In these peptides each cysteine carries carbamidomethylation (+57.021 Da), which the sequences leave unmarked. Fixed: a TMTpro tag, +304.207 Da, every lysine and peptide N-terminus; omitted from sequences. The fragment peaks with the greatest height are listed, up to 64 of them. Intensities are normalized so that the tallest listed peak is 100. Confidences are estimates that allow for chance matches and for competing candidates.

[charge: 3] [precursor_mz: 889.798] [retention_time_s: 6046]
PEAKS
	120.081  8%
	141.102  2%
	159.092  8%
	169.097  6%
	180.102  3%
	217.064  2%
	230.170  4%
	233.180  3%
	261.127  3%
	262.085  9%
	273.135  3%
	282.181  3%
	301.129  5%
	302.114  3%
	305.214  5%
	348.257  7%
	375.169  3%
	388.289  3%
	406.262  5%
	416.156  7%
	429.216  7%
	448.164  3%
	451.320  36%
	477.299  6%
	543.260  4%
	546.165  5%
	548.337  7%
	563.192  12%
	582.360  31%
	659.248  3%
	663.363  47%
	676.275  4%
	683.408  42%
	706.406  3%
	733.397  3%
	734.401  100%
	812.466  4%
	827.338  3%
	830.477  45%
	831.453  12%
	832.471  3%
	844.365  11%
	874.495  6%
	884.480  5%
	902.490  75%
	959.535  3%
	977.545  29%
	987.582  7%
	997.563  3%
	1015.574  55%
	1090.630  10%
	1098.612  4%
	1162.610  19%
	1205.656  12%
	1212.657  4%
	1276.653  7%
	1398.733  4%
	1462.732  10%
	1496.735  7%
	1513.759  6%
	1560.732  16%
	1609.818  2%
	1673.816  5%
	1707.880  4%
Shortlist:
1. TAADAPAIM(+15.99)NWDLFFTMK	0.99
Modified residues: oxidation on M9; Monoisotopic mass: 2666.3734 Da; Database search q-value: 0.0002; Protein: Prolyl endopeptidase-like (Prepl, Q5HZA6); Neutral mass: 2666.372 Da
Peak labels: 451.320 is y1, 582.360 is y2, 683.408 is y3, 830.477 is y4, 977.545 is y5, 1090.630 is y6, 1205.656 is y7, 406.262 is b1, 477.299 is b2, 548.337 is b3, 663.363 is b4, 734.401 is b5, 831.453 is b6, 902.490 is b7, 1015.574 is b8, 1162.610 is b9, 1276.653 is b10, 1462.732 is b11, 812.466 is y4-18, 959.535 is y5-18, 884.480 is b7-18, 997.563 is b8-18, 1098.612 is b9-64, 1212.657 is b10-64, 1398.733 is b11-64, 1513.759 is b12-64, 1560.732 is b12-17, 1673.816 is b13-17, 706.406 is a5, 874.495 is a7, 987.582 is a8, 141.102 is int. AP-28, 169.097 is int. AP, 261.127 is int. IM(+15.99), 262.085 is int. M(+15.99)N, 273.135 is int. NW-28, 282.181 is int. PAI, 301.129 is int. NW, 302.114 is int. WD, 375.169 is int. IM(+15.99)N, 416.156 is int. NWD, 429.216 is int. PAIM(+15.99), 448.164 is int. M(+15.99)NW, 543.260 is int. PAIM(+15.99)N, 563.192 is int. M(+15.99)NWD, 120.081 is imm(F), 159.092 is imm(W), 305.214 is intact tag

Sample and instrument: Sample species: Rattus norvegicus. Conditions of this sample: material: hippocampus; time: aged (70 weeks old at start); tmt mix: ethanol gavage and water gavage rats; fraction: 11. Digestion protease: trypsin. The instrument used was Q Exactive HF.